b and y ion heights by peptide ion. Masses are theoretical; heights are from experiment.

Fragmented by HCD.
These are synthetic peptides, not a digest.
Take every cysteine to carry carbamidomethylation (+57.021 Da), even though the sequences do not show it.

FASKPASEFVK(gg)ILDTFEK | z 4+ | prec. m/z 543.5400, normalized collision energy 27
mz 147.113 intens 16 = y1
mz 219.113 intens 34 = b2
mz 276.155 intens 7 = y2
mz 376.695 intens 6 = y6 2+
mz 409.706 intens 14 = b8 2+
mz 423.224 intens 7 = y3
mz 436.231 intens 11 = b11 3+
mz 473.926 intens 7 = b12 3+
mz 483.240 intens 18 = b9 2+
mz 524.271 intens 29 = y4
mz 532.774 intens 6 = b10 2+
mz 554.306 intens 31 = y8 2+
mz 602.330 intens 14 = b6
mz 603.840 intens 14 = y9 2+
mz 639.298 intens 81 = y5
mz 651.682 intens 42 = y16 3+
mz 653.843 intens 12 = b11 2+
mz 675.361 intens 38 = y17 3+
mz 677.374 intens 16 = y10 2+
mz 689.362 intens 6 = b7
mz 710.385 intens 15 = b12 2+
mz 752.383 intens 100 = y6
mz 818.404 intens 35 = b8
mz 865.467 intens 52 = y7
mz 869.457 intens 65 = y14 2+
mz 965.473 intens 31 = b9
mz 1064.541 intens 9 = b10
mz 1107.604 intens 12 = y8

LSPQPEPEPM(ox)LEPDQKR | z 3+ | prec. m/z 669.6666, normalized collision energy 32
mz 175.119 intens 5 = y1
mz 201.123 intens 5 = b2
mz 322.180 intens 8 = y5 2+
mz 426.235 intens 3 = b4
mz 431.272 intens 7 = y3
mz 443.243 intens 1 = y7 2+
mz 565.287 intens 56 = y9 2+
mz 629.808 intens 2 = y10 2+
mz 643.352 intens 44 = y5
mz 652.330 intens 1 = b6
mz 678.335 intens 74 = y11 2+
mz 742.856 intens 3 = y12 2+
mz 772.395 intens 10 = y6
mz 791.383 intens 100 = y13 2+
mz 885.479 intens 9 = y7
mz 903.938 intens 4 = y15 2+
mz 1032.514 intens 1 = y8
mz 1129.567 intens 14 = y9
mz 1355.662 intens 5 = y11

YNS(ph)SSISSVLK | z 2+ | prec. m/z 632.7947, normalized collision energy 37
mz 147.113 intens 100 = y1
mz 260.197 intens 79 = y2
mz 278.114 intens 33 = b2
mz 359.265 intens 22 = y3
mz 446.297 intens 32 = y4
mz 533.329 intens 90 = y5
mz 646.413 intens 36 = y6
mz 733.445 intens 57 = y7
mz 820.477 intens 29 = y8
mz 987.476 intens 11 = y9

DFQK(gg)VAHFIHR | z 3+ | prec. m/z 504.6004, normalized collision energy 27
mz 175.119 intens 12 = y1
mz 263.103 intens 19 = b2
mz 286.669 intens 4 = y4 2+
mz 312.178 intens 7 = y2
mz 355.198 intens 14 = y5 2+
mz 390.717 intens 18 = y6 2+
mz 391.161 intens 7 = b3
mz 425.262 intens 11 = y3
mz 440.251 intens 20 = y7 2+
mz 470.735 intens 3 = b7 2+
mz 561.320 intens 100 = y8 2+
mz 572.330 intens 24 = y4
mz 625.349 intens 79 = y9 2+
mz 633.299 intens 2 = b4
mz 698.883 intens 7 = y10 2+
mz 709.389 intens 12 = y5
mz 780.426 intens 13 = y6
mz 879.495 intens 5 = y7

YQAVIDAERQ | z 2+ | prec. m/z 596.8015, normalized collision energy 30
mz 147.076 intens 38 = y1
mz 292.129 intens 65 = b2
mz 303.178 intens 6 = y2
mz 363.166 intens 44 = b3
mz 415.722 intens 3 = y7 2+
mz 432.220 intens 4 = y3
mz 462.235 intens 7 = b4
mz 503.257 intens 19 = y4
mz 523.767 intens 2 = b9 2+
mz 618.284 intens 28 = y5
mz 731.368 intens 60 = y6
mz 830.437 intens 39 = y7
mz 901.474 intens 100 = y8
mz 1029.532 intens 3 = y9
mz 1046.526 intens 5 = b9

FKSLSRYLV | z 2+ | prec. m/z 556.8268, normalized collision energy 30
mz 276.171 intens 28 = b2
mz 363.203 intens 7 = b3
mz 476.287 intens 2 = b4
mz 483.293 intens 21 = y8 2+
mz 550.335 intens 5 = y4
mz 563.319 intens 1 = b5
mz 637.367 intens 17 = y5
mz 750.451 intens 16 = y6
mz 837.483 intens 100 = y7
mz 965.578 intens 2 = y8

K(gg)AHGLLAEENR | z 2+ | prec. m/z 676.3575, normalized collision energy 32
mz 175.119 intens 10 = y1
mz 289.162 intens 19 = y2
mz 314.182 intens 14 = b2
mz 418.204 intens 8 = y3
mz 451.241 intens 24 = b3
mz 508.263 intens 9 = b4
mz 519.770 intens 100 = y9 2+
mz 618.284 intens 31 = y5
mz 621.347 intens 13 = b5
mz 731.368 intens 31 = y6
mz 734.431 intens 9 = b6
mz 805.468 intens 7 = b7
mz 844.452 intens 26 = y7
mz 901.474 intens 98 = y8
mz 934.510 intens 6 = b8
mz 1038.533 intens 64 = y9
mz 1063.553 intens 7 = b9
mz 1109.570 intens 9 = y10

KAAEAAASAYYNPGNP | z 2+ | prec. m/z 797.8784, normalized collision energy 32
mz 116.071 intens 39 = y1
mz 200.139 intens 4 = b2
mz 230.114 intens 27 = y2
mz 271.176 intens 4 = b3
mz 287.135 intens 10 = y3
mz 384.188 intens 100 = y4
mz 386.203 intens 6 = b9 2+
mz 400.219 intens 8 = b4
mz 467.735 intens 2 = b10 2+
mz 471.256 intens 14 = b5
mz 498.231 intens 8 = y5
mz 542.293 intens 20 = b6
mz 549.267 intens 6 = b11 2+
mz 606.288 intens 4 = b12 2+
mz 613.330 intens 33 = b7
mz 683.325 intens 4 = b14 2+
mz 700.362 intens 20 = b8
mz 771.400 intens 47 = b9
mz 824.357 intens 4 = y7
mz 895.394 intens 2 = y8
mz 934.463 intens 69 = b10
mz 1097.526 intens 51 = b11
mz 1195.538 intens 6 = y12
mz 1211.569 intens 100 = b12
mz 1365.643 intens 8 = b14
mz 1479.686 intens 4 = b15

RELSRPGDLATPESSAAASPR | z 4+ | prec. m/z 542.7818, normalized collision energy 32
mz 175.119 intens 3 = y1
mz 251.143 intens 2 = y5 2+
mz 272.172 intens 4 = y2
mz 286.661 intens 2 = y6 2+
mz 359.204 intens 16 = y3
mz 399.551 intens 1 = b11 3+
mz 430.241 intens 43 = y4
mz 456.238 intens 10 = b8 2+
mz 474.916 intens 2 = b13 3+
mz 486.741 intens 4 = y10 2+
mz 501.278 intens 62 = y5
mz 503.927 intens 1 = b14 3+
mz 512.780 intens 5 = b9 2+
mz 537.265 intens 1 = y11 2+
mz 548.299 intens 18 = b10 2+
mz 572.315 intens 24 = y6
mz 598.823 intens 100 = b11 2+
mz 642.368 intens 1 = b5
mz 647.349 intens 1 = b12 2+
mz 659.347 intens 10 = y7
mz 711.870 intens 45 = b13 2+
mz 746.379 intens 32 = y8
mz 755.386 intens 12 = b14 2+
mz 798.902 intens 11 = b15 2+
mz 834.421 intens 6 = b16 2+
mz 875.422 intens 3 = y9

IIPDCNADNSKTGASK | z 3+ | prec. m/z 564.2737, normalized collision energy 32
mz 147.113 intens 5 = y1
mz 227.175 intens 16 = b2
mz 234.145 intens 8 = y2
mz 305.182 intens 2 = y3
mz 362.203 intens 7 = y4
mz 396.714 intens 5 = y8 2+
mz 454.228 intens 2 = y9 2+
mz 463.251 intens 14 = y5
mz 489.746 intens 1 = y10 2+
mz 546.768 intens 4 = y11 2+
mz 591.346 intens 4 = y6
mz 626.783 intens 26 = y12 2+
mz 678.378 intens 4 = y7
mz 684.296 intens 26 = y13 2+
mz 732.823 intens 100 = y14 2+
mz 792.421 intens 8 = y8
mz 907.448 intens 9 = y9
mz 978.485 intens 6 = y10
mz 1092.528 intens 5 = y11
mz 1252.559 intens 3 = y12
mz 1367.586 intens 2 = y13

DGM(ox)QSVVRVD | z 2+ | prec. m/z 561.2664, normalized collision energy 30
mz 134.045 intens 5 = y1
mz 173.056 intens 6 = b2
mz 233.113 intens 10 = y2
mz 320.091 intens 42 = b3
mz 389.214 intens 68 = y3
mz 401.725 intens 2 = y7 2+
mz 445.213 intens 16 = b8 2+
mz 448.150 intens 11 = b4
mz 475.242 intens 18 = y8 2+
mz 488.283 intens 72 = y4
mz 494.748 intens 3 = b9 2+
mz 503.753 intens 2 = y9 2+
mz 535.182 intens 11 = b5
mz 587.351 intens 49 = y5
mz 634.250 intens 4 = b6
mz 674.383 intens 100 = y6
mz 733.319 intens 3 = b7
mz 802.442 intens 77 = y7
mz 889.420 intens 11 = b8
mz 949.477 intens 2 = y8